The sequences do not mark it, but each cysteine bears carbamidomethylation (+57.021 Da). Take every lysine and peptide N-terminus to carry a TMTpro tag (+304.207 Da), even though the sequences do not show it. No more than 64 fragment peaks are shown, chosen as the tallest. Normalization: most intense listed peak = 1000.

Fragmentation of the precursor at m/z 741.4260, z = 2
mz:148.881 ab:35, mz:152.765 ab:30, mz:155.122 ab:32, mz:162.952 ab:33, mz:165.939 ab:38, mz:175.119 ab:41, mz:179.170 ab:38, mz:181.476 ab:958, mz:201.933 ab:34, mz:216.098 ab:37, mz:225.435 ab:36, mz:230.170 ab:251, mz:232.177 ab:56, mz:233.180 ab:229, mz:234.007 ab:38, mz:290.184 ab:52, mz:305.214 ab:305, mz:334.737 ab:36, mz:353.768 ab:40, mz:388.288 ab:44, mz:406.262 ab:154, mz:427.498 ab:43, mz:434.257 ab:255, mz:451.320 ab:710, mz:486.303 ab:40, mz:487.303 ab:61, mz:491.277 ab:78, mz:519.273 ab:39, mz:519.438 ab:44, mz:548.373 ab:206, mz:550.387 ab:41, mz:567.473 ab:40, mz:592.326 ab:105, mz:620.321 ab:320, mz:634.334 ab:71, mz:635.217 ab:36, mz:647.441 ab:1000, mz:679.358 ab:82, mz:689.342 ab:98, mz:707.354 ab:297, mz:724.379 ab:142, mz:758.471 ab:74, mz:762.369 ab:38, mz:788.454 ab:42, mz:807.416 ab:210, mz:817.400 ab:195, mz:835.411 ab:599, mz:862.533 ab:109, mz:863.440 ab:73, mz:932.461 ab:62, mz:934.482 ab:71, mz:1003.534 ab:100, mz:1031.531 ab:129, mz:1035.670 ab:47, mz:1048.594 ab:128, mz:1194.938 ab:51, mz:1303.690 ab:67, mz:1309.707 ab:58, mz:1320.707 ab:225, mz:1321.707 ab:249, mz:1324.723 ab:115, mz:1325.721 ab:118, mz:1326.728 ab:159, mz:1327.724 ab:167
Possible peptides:
1) EGESQPVK, probability 0.99
PTMs: only the fixed ones; Chemical formula: C52[13C]14H110N12[15N]4O21; Calculated mass: 1480.8383 Da; Matched intensity: 55%; Stretches of unproven order: none
Annotation: y3 (647.441), y1 (451.320), b5 (835.411), b3 (620.321), intact tag (305.214), b4 (707.354), b1 (434.257), a5 (807.416), b5-H2O (817.400), a1 (406.262), b7 (1031.531), y7 (1048.594), y5 (862.533), a3 (592.326), a7 (1003.534), b4-H2O (689.342), a4 (679.358), b2 (491.277), y4-NH3 (758.471), b6 (932.461), y2 (550.387), int SQ (216.098)

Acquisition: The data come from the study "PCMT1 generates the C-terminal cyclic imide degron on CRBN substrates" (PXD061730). The study covers Homo sapiens and Mus musculus. The protease used was trypsin. Peptides were fragmented with HCD and the spectra were recorded on Orbitrap Eclipse.